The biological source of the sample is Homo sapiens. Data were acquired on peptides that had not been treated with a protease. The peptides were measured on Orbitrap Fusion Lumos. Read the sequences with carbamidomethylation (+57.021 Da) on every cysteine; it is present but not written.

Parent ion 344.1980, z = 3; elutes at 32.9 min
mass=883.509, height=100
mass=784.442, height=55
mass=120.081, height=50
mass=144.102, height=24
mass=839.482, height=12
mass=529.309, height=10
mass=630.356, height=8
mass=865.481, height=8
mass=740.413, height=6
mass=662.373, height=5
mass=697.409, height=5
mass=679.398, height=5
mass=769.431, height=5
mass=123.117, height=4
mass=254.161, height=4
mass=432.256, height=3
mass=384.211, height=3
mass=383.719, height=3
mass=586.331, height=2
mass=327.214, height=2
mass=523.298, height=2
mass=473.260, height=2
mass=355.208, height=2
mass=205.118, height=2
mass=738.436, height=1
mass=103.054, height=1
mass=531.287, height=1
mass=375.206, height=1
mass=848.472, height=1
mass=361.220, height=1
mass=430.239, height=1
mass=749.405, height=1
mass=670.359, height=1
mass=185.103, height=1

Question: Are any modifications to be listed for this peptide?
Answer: None to report.

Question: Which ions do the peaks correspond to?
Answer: F immonium at 120.08; y2 at 205.12; internal PR at 254.16; internal PRT at 355.21; y3 at 361.22; y4 at 432.26; internal PRTPA at 523.30; y5 at 529.31; y6 at 630.36; internal PRTPAR at 679.40; y7-NH3 at 769.43; y8 at 883.51

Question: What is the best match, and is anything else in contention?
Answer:
1) FPRTPARSV	99%

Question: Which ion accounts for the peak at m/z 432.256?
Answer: The peak at m/z 432.256 comes from y4, that is, the last 4 residues (ARSV), charge 1+.